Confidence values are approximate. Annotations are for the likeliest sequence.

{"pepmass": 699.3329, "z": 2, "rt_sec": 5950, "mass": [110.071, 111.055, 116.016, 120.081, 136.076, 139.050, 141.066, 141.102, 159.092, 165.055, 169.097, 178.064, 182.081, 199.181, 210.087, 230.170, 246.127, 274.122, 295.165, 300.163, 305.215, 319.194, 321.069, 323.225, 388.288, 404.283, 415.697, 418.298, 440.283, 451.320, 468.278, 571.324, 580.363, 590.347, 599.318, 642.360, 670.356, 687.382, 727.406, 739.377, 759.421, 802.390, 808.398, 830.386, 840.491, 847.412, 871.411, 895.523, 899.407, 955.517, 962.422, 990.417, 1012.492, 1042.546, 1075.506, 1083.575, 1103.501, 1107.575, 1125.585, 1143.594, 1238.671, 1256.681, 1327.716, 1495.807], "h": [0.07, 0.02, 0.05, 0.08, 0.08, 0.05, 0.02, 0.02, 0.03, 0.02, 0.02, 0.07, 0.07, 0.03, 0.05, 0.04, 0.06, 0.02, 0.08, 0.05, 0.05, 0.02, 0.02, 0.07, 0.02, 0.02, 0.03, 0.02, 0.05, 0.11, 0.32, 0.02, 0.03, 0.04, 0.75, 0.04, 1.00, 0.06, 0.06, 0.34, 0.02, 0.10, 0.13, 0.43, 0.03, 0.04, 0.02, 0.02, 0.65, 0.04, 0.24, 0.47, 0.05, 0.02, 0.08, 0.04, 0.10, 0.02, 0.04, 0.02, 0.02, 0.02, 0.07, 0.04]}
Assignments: y1 = 182.081, y2 = 295.165, b1 = 468.278, b2 = 599.318, b3 = 670.356, b4 = 830.386, b5 = 990.417, b6 = 1103.501, a1 = 440.283, a2 = 571.324, a3 = 642.360, a4 = 802.390, a5 = 962.422, a6 = 1075.506, internal-C[Carbamidomethyl]L-CO = 246.127, internal-C[Carbamidomethyl]L = 274.122, internal-C[Carbamidomethyl]C[Carbamidomethyl] = 321.069, imm. Y = 136.076, tag ion = 305.215
Rank 1: [TMTpro]-YMAC[Carbamidomethyl]C[Carbamidomethyl]LLY
Certainty: firm, 99%
Alternatives: none in contention
Modified residues: a TMTpro tag on the N-terminus, carbamidomethylation on C4 and carbamidomethylation on C5; Formula: C56[13C]7H97N11[15N]2O16S3; Monoisotopic mass: 1396.6514 Da; Mass error: -0.1 ppm; Bond coverage: 7 of 7; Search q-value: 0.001; Neutral mass: 1396.651 Da; Order not shown by the fragments: none

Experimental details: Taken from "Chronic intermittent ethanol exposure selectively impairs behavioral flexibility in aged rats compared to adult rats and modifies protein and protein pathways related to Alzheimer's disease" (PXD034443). The origin of the sample is Rattus norvegicus. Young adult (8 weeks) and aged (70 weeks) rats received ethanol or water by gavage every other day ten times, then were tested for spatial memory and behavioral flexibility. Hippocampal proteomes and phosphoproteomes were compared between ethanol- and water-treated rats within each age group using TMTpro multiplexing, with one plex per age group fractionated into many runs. Recorded for this sample: material: hippocampus; time: young adult (8 weeks old at start); tmt mix: ethanol gavage and water gavage rats; fraction: 9. The proteins had been digested by trypsin. Run on Q Exactive HF.